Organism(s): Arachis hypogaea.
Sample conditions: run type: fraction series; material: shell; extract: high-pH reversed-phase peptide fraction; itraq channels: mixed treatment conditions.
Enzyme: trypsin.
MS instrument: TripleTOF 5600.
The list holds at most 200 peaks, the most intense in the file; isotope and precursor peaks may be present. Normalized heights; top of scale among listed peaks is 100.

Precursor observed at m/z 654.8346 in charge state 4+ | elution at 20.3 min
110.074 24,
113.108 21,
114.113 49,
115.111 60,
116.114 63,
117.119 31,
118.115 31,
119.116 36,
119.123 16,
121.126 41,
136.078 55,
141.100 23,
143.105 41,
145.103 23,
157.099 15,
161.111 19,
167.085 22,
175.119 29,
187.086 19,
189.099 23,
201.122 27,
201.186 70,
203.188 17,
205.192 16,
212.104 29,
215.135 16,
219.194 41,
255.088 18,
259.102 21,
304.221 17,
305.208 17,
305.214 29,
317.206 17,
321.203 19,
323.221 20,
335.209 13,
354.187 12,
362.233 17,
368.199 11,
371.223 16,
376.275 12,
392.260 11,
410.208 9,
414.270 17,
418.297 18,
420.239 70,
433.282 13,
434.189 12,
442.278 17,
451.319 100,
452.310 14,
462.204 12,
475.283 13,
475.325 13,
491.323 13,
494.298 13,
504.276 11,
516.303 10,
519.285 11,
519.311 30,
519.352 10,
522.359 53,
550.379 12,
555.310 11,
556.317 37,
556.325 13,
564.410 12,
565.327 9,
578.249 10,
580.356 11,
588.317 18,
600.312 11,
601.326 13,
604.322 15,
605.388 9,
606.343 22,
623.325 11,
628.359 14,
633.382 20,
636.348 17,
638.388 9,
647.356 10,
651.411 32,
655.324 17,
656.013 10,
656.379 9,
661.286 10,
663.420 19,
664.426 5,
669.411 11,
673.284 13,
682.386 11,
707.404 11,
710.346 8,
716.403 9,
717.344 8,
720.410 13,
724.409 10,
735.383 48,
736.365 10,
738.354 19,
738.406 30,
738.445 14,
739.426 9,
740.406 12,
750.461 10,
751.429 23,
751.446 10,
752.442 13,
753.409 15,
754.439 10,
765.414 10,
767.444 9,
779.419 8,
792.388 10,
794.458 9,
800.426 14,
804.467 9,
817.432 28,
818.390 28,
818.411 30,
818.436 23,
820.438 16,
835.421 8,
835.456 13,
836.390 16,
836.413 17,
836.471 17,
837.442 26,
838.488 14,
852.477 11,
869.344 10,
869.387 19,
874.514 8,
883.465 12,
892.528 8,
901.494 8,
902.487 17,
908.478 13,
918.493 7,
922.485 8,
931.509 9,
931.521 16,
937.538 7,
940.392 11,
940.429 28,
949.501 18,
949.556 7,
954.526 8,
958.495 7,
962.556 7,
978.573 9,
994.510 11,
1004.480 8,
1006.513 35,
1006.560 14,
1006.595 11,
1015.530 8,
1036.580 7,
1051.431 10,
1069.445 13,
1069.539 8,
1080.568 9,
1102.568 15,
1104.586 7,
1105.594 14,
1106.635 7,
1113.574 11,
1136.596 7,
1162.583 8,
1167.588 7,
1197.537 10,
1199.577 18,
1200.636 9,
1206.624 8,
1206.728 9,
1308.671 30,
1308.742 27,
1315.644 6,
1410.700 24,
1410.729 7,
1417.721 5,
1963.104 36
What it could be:
1. (+304.21)-DVSETLGVTPNPSNYSEAK(+304.21) - very strong
Modifications: an iTRAQ 8-plex tag on the N-terminus and an iTRAQ 8-plex tag on K19
Formula: C99[13C]14H182N28[15N]2O40
Calculated mass: 2615.3540 Da
Bonds covered: 14 of 18
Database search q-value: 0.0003
Neutral mass: 2615.309 Da
Residues whose order the peaks leave open: T5-L6, G7-V8, P10-N11, Y15-S16
Fragment ions:
- y1 +K(+304.21), 451.319
- y2 +A, 522.359
- y3 +E, 651.411
- y5 +YS, 901.494
- y6 +N, 1015.530
- y7 +S, 1102.568
- y8 2+ +P, 600.312
- y10 +PN, 1410.700
- b1 +(+304.21)-D, 420.239
- b2 +V, 519.311
- b3 +S, 606.343
- b4 +E, 735.383
- b6 +TL, 949.501
- b8 +GV, 1105.594
- b11 +TPN, 1417.721
- y3-H2O, 633.382
- y4-H2O, 720.410
- b5-H2O, 818.411
- b6-H2O, 931.521
- a2, 491.323
- imm Y, 136.078
- cleaved tag, 305.214
- reporter, 113.108
- reporter, 114.113
- reporter, 115.111
- reporter, 116.114
- reporter, 117.119
- reporter, 118.115
- reporter, 119.116
- reporter, 119.123